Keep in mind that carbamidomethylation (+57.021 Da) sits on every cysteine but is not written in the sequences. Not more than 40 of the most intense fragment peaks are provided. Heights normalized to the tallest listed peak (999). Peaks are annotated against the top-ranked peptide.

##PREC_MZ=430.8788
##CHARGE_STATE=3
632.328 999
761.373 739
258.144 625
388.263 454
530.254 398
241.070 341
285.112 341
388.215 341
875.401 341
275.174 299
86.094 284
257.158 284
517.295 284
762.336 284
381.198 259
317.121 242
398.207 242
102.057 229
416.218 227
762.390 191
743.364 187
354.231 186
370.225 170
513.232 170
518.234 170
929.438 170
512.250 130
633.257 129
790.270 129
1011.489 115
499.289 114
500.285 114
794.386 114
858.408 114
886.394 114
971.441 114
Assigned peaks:
Imm-L/I 86.094
y2-NH3+ 258.144
y2+ 275.174
b5-H2O+ 398.207
b5+ 416.218
y4-H2O+ 499.289
b6-H2O+ 512.250
b6-NH3+ 513.232
y4+ 517.295
b6+ 530.254
y5+ 632.328
y6-H2O+ 743.364
y6+ 761.373
y7+ 875.401
Sequence: ASSGLNEDEIQK
Probability: 90%
Monoisotopic mass: 1289.6099 Da; Precursor error: +3.6 ppm; Share of listed intensity explained: 52%; Bonds covered: 5 of 11; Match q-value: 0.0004; Protein match: Chaperone protein DnaK (dnaK, P0A6Z0); Location: 503-514; Measured neutral mass: 1289.615 Da; Order not fixed by the main ion series: A1-L5, E9-I10, Q11-K12

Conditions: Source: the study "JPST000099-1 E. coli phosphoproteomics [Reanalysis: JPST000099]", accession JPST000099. The sample was prepared from Escherichia coli. The sample: extract: phosphopeptide enrichment. The proteins underwent trypsin digestion. Acquired on TripleTOF 5600.